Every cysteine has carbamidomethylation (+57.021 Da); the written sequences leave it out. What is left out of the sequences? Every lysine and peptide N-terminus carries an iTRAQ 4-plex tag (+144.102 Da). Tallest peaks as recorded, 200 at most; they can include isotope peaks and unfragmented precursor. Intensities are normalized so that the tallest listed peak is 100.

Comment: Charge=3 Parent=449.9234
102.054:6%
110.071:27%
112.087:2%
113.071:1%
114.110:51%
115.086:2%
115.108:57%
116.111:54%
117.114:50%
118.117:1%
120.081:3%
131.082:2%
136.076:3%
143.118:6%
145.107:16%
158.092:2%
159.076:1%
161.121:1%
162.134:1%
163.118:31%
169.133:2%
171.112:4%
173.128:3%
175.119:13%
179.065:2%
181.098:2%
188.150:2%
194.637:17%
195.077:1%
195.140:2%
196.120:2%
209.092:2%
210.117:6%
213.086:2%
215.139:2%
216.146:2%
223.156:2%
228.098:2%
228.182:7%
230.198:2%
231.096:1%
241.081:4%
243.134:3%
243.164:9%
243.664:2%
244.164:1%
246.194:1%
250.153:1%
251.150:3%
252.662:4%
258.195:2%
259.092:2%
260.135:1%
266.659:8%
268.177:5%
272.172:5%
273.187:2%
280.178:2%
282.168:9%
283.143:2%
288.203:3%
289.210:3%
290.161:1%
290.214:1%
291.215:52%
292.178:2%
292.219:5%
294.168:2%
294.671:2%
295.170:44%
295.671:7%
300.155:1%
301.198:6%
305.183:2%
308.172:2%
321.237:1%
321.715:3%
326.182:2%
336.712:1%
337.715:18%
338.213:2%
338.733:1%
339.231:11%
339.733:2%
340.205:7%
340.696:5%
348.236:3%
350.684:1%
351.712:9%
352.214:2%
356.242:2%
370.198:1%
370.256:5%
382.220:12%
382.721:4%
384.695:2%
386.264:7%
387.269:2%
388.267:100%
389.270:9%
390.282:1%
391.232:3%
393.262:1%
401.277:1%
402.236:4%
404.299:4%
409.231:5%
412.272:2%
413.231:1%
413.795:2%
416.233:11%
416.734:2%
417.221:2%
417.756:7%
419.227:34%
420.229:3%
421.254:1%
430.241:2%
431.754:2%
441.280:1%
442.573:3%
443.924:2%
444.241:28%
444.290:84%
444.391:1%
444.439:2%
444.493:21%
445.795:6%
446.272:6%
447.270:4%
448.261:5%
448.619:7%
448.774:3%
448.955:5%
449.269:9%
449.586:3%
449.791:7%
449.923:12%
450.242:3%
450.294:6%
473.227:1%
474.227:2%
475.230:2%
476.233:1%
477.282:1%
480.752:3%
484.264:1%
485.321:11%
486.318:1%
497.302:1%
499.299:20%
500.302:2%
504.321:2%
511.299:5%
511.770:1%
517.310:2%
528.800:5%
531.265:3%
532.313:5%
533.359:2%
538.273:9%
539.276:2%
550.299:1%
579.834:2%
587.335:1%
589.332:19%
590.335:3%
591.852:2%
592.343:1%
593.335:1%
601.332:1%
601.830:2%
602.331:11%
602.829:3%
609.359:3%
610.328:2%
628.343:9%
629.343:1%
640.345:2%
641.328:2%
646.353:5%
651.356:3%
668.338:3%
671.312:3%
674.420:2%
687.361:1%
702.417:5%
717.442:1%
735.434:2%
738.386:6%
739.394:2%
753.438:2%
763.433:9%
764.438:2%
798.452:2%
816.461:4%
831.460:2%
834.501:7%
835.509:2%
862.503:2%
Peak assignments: 291.22 = y1, 388.27 = y2, 194.64 = y2 2+, 517.31 = y3, 646.35 = y4, 816.46 = y6, 282.17 = b1, 419.23 = b2, 210.12 = b2 2+, 532.31 = b3, 266.66 = b3 2+, 589.33 = b4, 295.17 = b4 2+, 702.42 = b5, 351.71 = b5 2+, 831.46 = b6, 416.23 = b6 2+, 480.75 = b7 2+, 370.26 = y2-H2O, 499.30 = y3-H2O, 250.15 = y3-H2O 2+, 628.34 = y4-H2O, 798.45 = y6-H2O, 391.23 = a2, 504.32 = a3, 674.42 = a5, 443.92 = precursor-H2O 3+, 449.92 = precursor 3+, 143.12 = int LG-CO, 171.11 = int LG, 215.14 = int LE-CO, 223.16 = int HL-CO, 231.10 = int EE-CO, 241.08 = int EE-H2O, 243.13 = int LE, 251.15 = int HL, 259.09 = int EE, 300.16 = int GLE, 308.17 = int HLG, 421.25 = int HLGL, 102.05 = imm. E, 110.07 = imm. H, 145.11 = tag ion, 114.11 = reporter ion, 115.11 = reporter ion, 116.11 = reporter ion, 117.11 = reporter ion, 118.12 = reporter ion M+1, 195.14 = y2 2+ M+1, 292.22 = y1 M+1, 295.67 = b4 2+ M+1, 352.21 = b5 2+ M+1, 389.27 = y2 M+1, 416.73 = b6 2+ M+1, 420.23 = b2 M+1, 500.30 = y3-H2O M+1, 590.34 = b4 M+1, 629.34 = y4-H2O M+1
Top candidate: HHLGLEEPK (confidence 99%)
Modified residues: only the fixed ones
Theoretical neutral mass: 1346.7550 Da
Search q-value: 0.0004
Measured neutral mass: 1346.748 Da

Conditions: Material from Homo sapiens was analysed. Conditions of this sample: strain: HCT116; material: cells; health: colorectal cancer; itraq mix: metastatic clone (116, 117) vs non-metastatic parent clone (114, 115). Protease for the digest: trypsin. Run on LTQ Orbitrap Velos.